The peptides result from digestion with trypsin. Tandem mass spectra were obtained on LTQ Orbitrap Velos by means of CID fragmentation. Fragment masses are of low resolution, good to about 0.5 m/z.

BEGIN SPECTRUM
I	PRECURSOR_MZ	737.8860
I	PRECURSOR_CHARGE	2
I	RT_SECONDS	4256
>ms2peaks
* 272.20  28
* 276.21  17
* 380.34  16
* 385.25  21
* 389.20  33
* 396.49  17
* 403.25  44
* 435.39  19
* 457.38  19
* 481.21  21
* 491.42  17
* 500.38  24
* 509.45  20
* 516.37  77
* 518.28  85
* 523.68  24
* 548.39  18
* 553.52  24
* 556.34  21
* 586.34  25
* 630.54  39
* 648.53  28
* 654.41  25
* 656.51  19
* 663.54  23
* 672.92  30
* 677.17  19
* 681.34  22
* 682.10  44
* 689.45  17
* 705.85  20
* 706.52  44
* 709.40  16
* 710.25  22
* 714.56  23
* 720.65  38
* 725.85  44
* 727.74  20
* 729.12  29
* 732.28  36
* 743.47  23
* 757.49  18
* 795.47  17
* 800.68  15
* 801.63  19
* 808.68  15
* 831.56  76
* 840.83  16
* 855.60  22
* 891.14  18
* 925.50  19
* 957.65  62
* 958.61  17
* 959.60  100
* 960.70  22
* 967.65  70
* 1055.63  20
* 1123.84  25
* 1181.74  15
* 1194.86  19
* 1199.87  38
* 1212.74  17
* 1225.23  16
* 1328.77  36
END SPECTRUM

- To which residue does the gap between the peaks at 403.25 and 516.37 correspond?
  The separation is 113.12, consistent with leucine or isoleucine (L/I) at residue mass 113.08.

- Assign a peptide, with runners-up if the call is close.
  DSSLLQAIEEIEK
Conf.: firm

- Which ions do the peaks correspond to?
  276.21 is y2 | 389.20 is y3 | 518.28 is y4 | 831.56 is y7 | 959.60 is y8 | 403.25 is b4 | 516.37 is b5 | 957.65 is b9 | 1328.77 is b12 | 500.38 is y4-18 | 743.47 is y6-17 | 1055.63 is y9-17 | 272.20 is b3-18 | 385.25 is b4-18 | 1181.74 is b11-18 | 729.12 is parent-18(2+) | 958.61 is b9 iso1 | 960.70 is y8 iso1